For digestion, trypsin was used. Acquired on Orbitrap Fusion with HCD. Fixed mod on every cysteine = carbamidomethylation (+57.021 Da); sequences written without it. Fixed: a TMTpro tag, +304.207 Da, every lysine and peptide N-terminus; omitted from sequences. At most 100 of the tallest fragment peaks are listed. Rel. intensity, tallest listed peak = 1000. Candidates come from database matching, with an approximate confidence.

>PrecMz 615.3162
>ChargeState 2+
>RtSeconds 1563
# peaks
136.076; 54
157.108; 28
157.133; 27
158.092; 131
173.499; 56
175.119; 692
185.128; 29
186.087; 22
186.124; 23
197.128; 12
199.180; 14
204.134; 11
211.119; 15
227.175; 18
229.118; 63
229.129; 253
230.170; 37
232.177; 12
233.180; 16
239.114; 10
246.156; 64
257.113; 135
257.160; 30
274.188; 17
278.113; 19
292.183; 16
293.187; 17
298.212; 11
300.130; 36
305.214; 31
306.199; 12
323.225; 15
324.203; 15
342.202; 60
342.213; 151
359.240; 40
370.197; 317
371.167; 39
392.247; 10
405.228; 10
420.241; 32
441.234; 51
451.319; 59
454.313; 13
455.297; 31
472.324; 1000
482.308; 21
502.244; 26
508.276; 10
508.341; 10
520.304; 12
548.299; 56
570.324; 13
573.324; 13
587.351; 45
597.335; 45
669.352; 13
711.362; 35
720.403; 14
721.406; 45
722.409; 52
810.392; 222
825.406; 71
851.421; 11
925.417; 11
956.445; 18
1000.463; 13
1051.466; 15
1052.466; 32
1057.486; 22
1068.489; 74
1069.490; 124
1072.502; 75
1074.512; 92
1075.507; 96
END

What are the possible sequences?
1. DGAYNMVR (confidence 99%)

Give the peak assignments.
- 175.119: y1
- 810.392: y7
- 158.092: y1-NH3
- 825.406: b5
- 548.299: b3
- 136.076: immonium Y
- 711.362: b4
- 420.241: b1
- 305.214: cleaved tag
- 257.160: y2-NH3
- 157.108: y1-H2O
- 502.244: y4-NH3
- 956.445: b6
- 274.188: y2
- 520.304: a3
- 392.247: a1
- 405.228: y3

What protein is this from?
Rho family-interacting cell polarization regulator 1 (Ripor1, Q4FZU8), residues 154 to 161.

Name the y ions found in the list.
y1, y2, y3 and y7.

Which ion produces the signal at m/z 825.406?
Peak at m/z 825.406, assigned b5: the first 5 residues (DGAYN), charge 1+.

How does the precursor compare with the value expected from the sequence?
Expected m/z 615.3170; deviation -1.3 ppm.